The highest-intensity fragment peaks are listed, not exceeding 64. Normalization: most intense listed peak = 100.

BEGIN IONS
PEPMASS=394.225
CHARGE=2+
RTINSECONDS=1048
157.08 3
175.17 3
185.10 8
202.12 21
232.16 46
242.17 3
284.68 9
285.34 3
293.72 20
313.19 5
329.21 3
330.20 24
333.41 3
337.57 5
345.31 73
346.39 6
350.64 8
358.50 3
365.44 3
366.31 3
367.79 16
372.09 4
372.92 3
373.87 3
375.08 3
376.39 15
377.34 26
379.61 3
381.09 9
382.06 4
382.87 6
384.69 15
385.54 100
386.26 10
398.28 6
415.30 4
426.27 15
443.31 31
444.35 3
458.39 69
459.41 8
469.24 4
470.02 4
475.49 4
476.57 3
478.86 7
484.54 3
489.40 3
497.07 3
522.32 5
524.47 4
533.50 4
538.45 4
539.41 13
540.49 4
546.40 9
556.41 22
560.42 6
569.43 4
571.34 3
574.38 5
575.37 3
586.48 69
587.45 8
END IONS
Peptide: SNQIIGR 99%
PTMs: none | Calculated mass: 786.4348 Da | Share of listed intensity explained: 69% | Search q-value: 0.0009 | Order taken from the database: S1-N2
Peak assignments: 175.17 = y1, 185.10 = b2-NH3, 202.12 = b2, 232.16 = y2, 293.72 = y5^2, 313.19 = b3-NH3, 330.20 = b3, 345.31 = y3, 385.54 = precursor-H2O^2, 426.27 = b4-NH3, 443.31 = b4, 444.35 = b4+i, 458.39 = y4, 459.41 = y4+i, 538.45 = b5-H2O, 539.41 = b5-NH3, 540.49 = b5-NH3+i, 556.41 = b5, 569.43 = y5-NH3, 586.48 = y5, 587.45 = y5+i

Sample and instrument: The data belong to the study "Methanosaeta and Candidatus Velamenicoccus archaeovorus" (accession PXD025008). Protein digestion was performed with trypsin. The instrument in this experiment was LTQ Orbitrap Velos; ions were fragmented by CID. The fragment scans are low resolution (about ±0.5 m/z).